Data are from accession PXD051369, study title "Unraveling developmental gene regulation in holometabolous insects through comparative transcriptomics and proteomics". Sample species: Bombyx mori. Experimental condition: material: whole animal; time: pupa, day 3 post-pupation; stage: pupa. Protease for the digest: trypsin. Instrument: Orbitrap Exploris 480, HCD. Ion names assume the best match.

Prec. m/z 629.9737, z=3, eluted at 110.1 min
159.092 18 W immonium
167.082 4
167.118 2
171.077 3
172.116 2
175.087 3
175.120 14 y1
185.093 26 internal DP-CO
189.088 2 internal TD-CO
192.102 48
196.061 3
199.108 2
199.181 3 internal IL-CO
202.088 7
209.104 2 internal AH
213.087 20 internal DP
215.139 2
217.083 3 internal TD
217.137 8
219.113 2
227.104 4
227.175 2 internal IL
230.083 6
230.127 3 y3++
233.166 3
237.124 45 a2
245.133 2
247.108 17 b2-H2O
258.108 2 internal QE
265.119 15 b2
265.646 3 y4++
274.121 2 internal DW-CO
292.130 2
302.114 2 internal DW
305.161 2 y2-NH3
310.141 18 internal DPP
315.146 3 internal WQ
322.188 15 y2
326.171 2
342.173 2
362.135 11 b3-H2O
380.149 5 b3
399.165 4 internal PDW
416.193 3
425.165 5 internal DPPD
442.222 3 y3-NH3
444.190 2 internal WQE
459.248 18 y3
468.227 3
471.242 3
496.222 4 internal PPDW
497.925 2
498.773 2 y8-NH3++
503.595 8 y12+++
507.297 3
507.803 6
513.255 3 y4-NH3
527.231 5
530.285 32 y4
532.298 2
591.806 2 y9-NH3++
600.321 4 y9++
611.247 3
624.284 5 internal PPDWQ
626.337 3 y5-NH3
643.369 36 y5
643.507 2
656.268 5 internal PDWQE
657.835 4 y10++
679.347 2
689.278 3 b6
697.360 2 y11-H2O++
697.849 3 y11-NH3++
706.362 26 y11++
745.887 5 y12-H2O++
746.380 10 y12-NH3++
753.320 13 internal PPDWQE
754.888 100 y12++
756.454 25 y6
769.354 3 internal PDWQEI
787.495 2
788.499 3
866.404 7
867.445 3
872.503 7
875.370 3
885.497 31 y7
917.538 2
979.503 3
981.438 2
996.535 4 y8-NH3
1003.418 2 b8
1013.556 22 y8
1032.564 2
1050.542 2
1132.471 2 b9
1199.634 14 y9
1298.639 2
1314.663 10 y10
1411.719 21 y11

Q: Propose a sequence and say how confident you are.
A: YTDPPDWQEILAHFR, 0.99